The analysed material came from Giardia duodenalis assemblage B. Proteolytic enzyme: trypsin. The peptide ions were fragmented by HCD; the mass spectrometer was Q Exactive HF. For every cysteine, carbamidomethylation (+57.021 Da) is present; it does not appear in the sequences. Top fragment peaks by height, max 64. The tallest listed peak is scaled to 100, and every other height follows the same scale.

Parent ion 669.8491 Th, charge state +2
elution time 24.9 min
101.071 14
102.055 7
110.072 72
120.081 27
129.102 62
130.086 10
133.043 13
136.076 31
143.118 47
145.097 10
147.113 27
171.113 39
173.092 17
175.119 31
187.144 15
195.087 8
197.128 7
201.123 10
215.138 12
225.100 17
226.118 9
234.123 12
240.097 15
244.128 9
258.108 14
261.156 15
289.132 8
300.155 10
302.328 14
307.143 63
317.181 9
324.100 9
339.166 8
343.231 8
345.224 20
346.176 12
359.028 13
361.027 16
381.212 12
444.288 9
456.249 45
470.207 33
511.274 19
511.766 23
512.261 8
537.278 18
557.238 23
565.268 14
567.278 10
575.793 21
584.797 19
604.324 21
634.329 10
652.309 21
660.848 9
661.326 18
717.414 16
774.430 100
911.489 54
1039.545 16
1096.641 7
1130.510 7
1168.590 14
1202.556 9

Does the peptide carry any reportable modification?
No, none to report.

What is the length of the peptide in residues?
12 residues long.

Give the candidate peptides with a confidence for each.
AVEQHGLCVGIR, 99%

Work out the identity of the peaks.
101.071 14 immonium Q
102.055 7 immonium E
110.072 72 immonium H
120.081 27 n/a
129.102 62 n/a
130.086 10 n/a
133.043 13 immonium C(cam)
136.076 31 n/a
143.118 47 a2
145.097 10 n/a
147.113 27 n/a
171.113 39 b2
173.092 17 n/a
175.119 31 y1
187.144 15 n/a
195.087 8 internal-HG
197.128 7 n/a
201.123 10 n/a
215.138 12 n/a
225.100 17 n/a
226.118 9 n/a
234.123 12 n/a
240.097 15 internal-EQ-H2O
244.128 9 n/a
258.108 14 internal-EQ
261.156 15 n/a
289.132 8 n/a
300.155 10 b3
302.328 14 n/a
307.143 63 n/a
317.181 9 n/a
324.100 9 n/a
339.166 8 n/a
343.231 8 n/a
345.224 20 y3
346.176 12 n/a
359.028 13 n/a
361.027 16 n/a
381.212 12 n/a
444.288 9 n/a
456.249 45 y8++
470.207 33 n/a
511.274 19 n/a
511.766 23 y9-NH3++
512.261 8 n/a
537.278 18 a5
557.238 23 n/a
565.268 14 b5
567.278 10 n/a
575.793 21 y10-H2O++
584.797 19 y10++
604.324 21 y5
634.329 10 y11++
652.309 21 n/a
660.848 9 parent-H2O++
661.326 18 n/a
717.414 16 y6
774.430 100 y7
911.489 54 y8
1039.545 16 y9
1096.641 7 n/a
1130.510 7 n/a
1168.590 14 y10
1202.556 9 n/a

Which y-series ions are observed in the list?
y1, y3, y5, y6, y7, y8, y9, y10 and y11.

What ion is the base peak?
The ion y7 gives the peak at m/z 774.430; it corresponds to the last 7 residues (GLCVGIR), charge 1+.

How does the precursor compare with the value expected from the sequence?
Taking 669.8510 as the calculated m/z, the error equals -2.8 ppm.